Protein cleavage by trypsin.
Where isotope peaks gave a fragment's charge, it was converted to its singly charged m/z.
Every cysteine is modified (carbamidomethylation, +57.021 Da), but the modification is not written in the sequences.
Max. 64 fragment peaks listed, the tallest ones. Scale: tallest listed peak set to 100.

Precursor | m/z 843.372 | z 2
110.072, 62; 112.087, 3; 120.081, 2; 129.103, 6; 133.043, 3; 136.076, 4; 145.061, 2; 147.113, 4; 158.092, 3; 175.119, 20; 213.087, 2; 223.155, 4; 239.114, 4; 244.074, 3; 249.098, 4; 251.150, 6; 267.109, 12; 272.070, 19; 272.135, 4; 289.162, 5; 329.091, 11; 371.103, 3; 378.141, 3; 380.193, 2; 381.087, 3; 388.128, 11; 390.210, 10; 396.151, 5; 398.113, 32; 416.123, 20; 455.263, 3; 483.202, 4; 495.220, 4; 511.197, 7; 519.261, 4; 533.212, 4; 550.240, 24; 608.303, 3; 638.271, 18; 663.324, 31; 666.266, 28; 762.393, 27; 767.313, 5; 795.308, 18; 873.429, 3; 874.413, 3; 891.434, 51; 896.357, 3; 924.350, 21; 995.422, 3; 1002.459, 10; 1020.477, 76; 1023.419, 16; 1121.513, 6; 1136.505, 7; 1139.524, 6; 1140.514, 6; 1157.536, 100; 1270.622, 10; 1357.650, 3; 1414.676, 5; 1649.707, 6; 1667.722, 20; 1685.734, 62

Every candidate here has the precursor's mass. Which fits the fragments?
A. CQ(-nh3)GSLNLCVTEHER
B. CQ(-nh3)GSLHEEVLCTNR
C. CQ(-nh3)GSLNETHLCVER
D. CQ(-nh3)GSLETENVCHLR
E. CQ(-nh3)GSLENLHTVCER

Select B (CQ(-nh3)GSLHEEVLCTNR). Match counts for b and y ions: 8 for A, 20 for B, 8 for C, 8 for D and 8 for E.

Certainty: probable
Fragment annotation: 1157.536 y9 | 1020.477 y8 | 1685.734 prec | 110.072 imm. H | 891.434 y7 | 398.113 b4-H2O | 663.324 y5 | 666.266 b6 | 762.393 y6 | 550.240 y4 | 924.350 b8 | 416.123 b4 | 175.119 y1 | 272.070 b2 | 795.308 b7 | 638.271 a6 | 1023.419 b9 | 267.109 internal HE | 388.128 a4 | 329.091 b3 | 1270.622 y10 | 1002.459 y8-H2O | 390.210 y3 | 511.197 b5-H2O | 1136.505 b10 | 251.150 internal LH | 1140.514 y9-NH3 | 1139.524 y9-H2O | 767.313 a7 | 289.162 y2 | 1414.676 y12 | 396.151 internal HEE | 272.135 y2-NH3 | 533.212 y4-NH3 | 223.155 internal LH-CO | 239.114 internal HE-CO | 249.098 internal HE-H2O | 495.220 internal HEEV | 158.092 y1-NH3 | 896.357 a8 | 244.074 a2 | 873.429 y7-H2O | 133.043 a1 | 874.413 y7-NH3 | 378.141 internal HEE-H2O | 995.422 a9 | 1357.650 y11 | 112.087 imm. R-NH3 | 380.193 internal LHE | 145.061 internal GS